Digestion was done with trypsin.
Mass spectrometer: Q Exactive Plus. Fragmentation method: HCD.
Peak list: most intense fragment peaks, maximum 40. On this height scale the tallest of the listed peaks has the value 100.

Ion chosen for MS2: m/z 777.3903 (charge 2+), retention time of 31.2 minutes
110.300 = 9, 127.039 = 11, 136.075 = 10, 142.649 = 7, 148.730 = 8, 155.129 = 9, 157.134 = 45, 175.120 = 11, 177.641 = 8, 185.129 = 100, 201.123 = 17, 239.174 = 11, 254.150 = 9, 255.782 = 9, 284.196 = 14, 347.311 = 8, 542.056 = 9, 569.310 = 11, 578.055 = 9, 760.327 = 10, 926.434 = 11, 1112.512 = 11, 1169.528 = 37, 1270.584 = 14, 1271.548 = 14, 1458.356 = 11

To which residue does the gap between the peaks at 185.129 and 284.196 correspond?
Difference 99.067, in line with valine (V) (residue mass 99.068).

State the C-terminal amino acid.
Lysine, written K.

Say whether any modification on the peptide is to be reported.
Yes, specifically a heavy SILAC label on K15.

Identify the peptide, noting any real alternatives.
IAVTGGENNENTQAK(+8.01)
P(correct): 99%

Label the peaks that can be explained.
185.129 (b2), 157.134 (a2), 1169.528 (y11), 201.123 (internal VT), 1270.584 (y12), 284.196 (b3), 1112.512 (y10), 926.434 (y8), 569.310 (y5), 155.129 (y1)

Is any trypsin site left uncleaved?
No site was missed.